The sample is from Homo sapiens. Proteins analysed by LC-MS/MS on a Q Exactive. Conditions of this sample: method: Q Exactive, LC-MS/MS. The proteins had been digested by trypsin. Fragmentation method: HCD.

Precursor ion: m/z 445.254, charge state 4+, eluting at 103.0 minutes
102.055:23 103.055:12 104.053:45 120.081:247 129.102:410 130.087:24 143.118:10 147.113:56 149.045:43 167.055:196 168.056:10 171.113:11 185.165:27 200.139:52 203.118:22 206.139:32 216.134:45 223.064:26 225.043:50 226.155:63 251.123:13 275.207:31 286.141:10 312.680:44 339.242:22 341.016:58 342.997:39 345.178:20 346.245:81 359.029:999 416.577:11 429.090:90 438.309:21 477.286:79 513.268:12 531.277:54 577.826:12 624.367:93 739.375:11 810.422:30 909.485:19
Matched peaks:
* 102.055 = immonium E
* 104.053 = immonium M
* 120.081 = immonium F
* 129.102 = y(1)-H2O
* 130.087 = y(1)-NH3
* 147.113 = y(1)
* 216.134 = b(2)
* 275.207 = y(2)
* 286.141 = internal-VAD
* 312.680 = y(5)++
* 345.178 = b(3)
* 346.245 = y(3)
* 416.577 = y(11)+++
* 438.309 = internal-VPKL
* 477.286 = y(4)
* 513.268 = b(5)-H2O
* 531.277 = b(5)
* 577.826 = b(11)++
* 624.367 = y(11)++
* 739.375 = y(6)
* 810.422 = y(7)
* 909.485 = y(8)
Best hit: SKESVPKLVADFMAKK 0.99
Chemical formula: C80H136N20O23S
Calculated mass: 1776.9808 Da
Source protein: Alcohol dehydrogenase 1C (ADH1C, P00326)
Residues: 325-340
Residues whose order the peaks leave open: S1-K2, S4-V5, P6-L8